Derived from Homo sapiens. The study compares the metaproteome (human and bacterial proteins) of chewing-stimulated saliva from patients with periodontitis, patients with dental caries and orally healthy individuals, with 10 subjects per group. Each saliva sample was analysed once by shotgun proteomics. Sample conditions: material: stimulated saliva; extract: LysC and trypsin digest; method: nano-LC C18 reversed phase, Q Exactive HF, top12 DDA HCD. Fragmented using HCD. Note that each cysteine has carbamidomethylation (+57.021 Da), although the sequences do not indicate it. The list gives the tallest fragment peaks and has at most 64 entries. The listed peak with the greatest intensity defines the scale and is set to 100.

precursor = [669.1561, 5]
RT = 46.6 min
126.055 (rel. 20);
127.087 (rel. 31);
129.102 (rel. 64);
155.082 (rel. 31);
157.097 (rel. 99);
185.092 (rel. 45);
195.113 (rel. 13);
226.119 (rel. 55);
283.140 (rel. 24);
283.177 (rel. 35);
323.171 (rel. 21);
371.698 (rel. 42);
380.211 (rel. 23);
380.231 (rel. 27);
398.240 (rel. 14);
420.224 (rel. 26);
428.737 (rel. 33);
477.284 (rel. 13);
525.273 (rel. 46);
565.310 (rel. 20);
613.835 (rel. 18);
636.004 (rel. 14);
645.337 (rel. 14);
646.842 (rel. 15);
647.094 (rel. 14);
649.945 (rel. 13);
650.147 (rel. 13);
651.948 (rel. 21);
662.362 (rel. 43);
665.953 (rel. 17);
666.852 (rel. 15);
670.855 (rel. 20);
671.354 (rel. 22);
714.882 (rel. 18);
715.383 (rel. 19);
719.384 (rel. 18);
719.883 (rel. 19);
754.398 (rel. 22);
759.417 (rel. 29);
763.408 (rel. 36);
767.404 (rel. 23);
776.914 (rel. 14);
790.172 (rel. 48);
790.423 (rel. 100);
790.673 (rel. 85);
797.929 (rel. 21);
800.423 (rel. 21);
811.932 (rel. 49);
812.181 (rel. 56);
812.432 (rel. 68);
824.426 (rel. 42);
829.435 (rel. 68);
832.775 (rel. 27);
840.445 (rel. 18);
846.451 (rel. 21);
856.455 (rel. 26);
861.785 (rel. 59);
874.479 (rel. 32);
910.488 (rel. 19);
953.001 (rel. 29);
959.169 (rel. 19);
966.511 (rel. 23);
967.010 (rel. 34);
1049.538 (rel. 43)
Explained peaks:
767.40 y8
824.43 y9 +G
1049.54 y11 +PQ
525.27 y11 2+
714.88 y15 2+
763.41 y16 2+ +P
811.93 y17 2+ +P
840.45 y18 2+ +G
953.00 y20 2+ +PQ
754.40 y24 3+
829.44 y26 3+ +PQ
861.79 y27 3+ +P
195.11 b2 +PP
380.23 b4 +GK
477.28 b5 +P
662.36 b7 +QG
759.42 b8 +P
380.21 b8 2+
428.74 b9 2+ +P
719.38 b15 2+
129.10 y1-H2O
645.34 b7-NH3
323.17 b7-NH3 2+
371.70 b8-NH3 2+
420.22 b9-NH3 2+
283.14 PQG internal
283.18 PGK internal
565.31 PGKPQG internal
715.38 y15 2+ 13C
719.88 b15 2+ 13C
812.43 y17 2+ 13C
Sequence: PPGKPQGPPPQGGNKPQGPPPPGKPQGPPPQGGSK
Assignment confidence: 90%
Modifications: none
Molecular formula: C149H233N45O43
Calculated mass: 3340.7429 Da
Precursor error: +0.4 ppm
Source protein: Basic salivary proline-rich protein 2 (PRB2, P02812)